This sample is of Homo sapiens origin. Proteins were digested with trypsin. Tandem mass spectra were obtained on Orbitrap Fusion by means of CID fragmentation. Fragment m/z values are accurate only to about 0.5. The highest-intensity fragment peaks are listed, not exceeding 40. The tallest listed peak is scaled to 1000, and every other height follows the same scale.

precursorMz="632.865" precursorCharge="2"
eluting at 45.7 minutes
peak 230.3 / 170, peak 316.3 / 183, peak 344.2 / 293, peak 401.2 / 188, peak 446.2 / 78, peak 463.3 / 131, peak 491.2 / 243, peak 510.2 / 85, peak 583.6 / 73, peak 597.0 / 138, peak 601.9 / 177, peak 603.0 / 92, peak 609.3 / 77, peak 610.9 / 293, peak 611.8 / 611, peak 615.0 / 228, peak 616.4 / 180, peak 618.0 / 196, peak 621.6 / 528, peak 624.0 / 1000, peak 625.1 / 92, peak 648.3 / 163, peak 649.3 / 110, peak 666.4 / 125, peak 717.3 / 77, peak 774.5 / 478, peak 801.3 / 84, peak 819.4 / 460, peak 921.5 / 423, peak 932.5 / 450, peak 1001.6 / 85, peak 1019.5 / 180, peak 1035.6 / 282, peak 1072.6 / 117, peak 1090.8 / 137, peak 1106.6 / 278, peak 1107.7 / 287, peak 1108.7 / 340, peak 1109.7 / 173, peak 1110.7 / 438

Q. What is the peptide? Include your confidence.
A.
#1 [+229.1629]-NFGTK[+42.0106]ISAR | 99%

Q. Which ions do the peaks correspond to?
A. {"316.3": "a(1)", "344.2": "b(1)", "446.2": "y(4)", "463.3": "a(2)", "491.2": "b(2)", "616.4": "y(5)", "624.0": "p-H2O^2", "717.3": "y(6)", "774.5": "y(7)", "819.4": "b(5)", "921.5": "y(8)", "932.5": "b(6)", "1001.6": "b(7)-H2O", "1019.5": "b(7)", "1072.6": "b(8)-H2O"}

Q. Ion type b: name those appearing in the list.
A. b1, b2, b5, b6 and b7.

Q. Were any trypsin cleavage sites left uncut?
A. No site was missed.